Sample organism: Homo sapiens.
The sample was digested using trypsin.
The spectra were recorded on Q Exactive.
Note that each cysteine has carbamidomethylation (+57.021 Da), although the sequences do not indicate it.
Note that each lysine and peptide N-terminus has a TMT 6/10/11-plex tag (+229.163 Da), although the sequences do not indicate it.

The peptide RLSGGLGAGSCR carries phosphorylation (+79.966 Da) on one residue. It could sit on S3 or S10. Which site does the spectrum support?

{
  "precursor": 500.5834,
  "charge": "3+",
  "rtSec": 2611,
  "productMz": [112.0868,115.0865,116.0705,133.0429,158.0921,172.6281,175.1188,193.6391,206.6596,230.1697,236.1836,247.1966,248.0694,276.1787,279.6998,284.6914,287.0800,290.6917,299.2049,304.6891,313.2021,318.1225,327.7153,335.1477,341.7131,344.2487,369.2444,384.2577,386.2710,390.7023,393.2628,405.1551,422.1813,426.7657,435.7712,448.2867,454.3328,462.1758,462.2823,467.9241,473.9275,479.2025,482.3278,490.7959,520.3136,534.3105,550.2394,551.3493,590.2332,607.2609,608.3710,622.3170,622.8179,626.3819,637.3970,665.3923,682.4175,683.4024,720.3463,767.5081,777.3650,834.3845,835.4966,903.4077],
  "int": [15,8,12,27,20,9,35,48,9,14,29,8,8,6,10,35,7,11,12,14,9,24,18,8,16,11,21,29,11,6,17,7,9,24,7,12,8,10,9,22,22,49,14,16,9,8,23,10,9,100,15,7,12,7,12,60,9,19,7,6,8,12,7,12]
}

The modification is placed on S3, which gives RLS(+79.97)GGLGAGSCR. Fits S3, not S10: y4 at 479.2025, y5 at 550.2394 and y6 at 607.2609.

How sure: 99%
What each peak is: 175.1188 -> y1 | 335.1477 -> y2 | 422.1813 -> y3 | 479.2025 -> y4 | 550.2394 -> y5 | 607.2609 -> y6 | 720.3463 -> y7 | 777.3650 -> y8 | 834.3845 -> y9 | 386.2710 -> b1 | 193.6391 -> b1(2+) | 390.7023 -> b5(2+) | 158.0921 -> y1-NH3 | 318.1225 -> y2-NH3 | 405.1551 -> y3-NH3 | 462.1758 -> y4-NH3 | 590.2332 -> y6-NH3 | 903.4077 -> y10-H3PO4 | 482.3278 -> b2-NH3 | 284.6914 -> b3-H3PO4(2+) | 313.2021 -> b4-H3PO4(2+) | 682.4175 -> b5-H3PO4 | 341.7131 -> b5-H3PO4(2+) | 426.7657 -> b7-H3PO4(2+) | 462.2823 -> b8-H3PO4(2+) | 490.7959 -> b9-H3PO4(2+) | 534.3105 -> b10-H3PO4(2+) | 467.9241 -> precursor-H3PO4(3+) | 248.0694 -> SC internal | 112.0868 -> Imm-R-NH3 | 133.0429 -> Imm-C(cam) | 230.1697 -> tag ion